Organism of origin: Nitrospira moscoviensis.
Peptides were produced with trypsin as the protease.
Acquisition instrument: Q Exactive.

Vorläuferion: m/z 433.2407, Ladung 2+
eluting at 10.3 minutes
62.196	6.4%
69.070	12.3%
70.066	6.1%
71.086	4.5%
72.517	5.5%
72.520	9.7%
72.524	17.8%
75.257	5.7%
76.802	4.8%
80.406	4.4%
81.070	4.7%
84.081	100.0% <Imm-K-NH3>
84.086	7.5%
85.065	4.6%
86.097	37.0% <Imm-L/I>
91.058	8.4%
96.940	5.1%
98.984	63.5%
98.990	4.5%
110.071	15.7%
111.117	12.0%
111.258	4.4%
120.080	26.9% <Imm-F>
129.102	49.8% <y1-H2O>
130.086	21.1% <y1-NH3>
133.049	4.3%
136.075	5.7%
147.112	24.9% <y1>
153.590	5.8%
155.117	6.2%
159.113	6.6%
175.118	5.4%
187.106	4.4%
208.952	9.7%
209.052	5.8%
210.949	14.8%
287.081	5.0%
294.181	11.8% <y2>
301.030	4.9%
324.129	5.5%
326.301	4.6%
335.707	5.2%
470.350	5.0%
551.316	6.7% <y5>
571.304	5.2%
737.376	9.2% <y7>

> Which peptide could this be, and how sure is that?
KADSGLFK
Est. probability: 0.98

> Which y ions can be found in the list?
y1, y2, y5 and y7.

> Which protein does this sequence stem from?
Uncharacterized protein (NITMOv2_3625, A0A0K2GHC7), residues 246 to 253.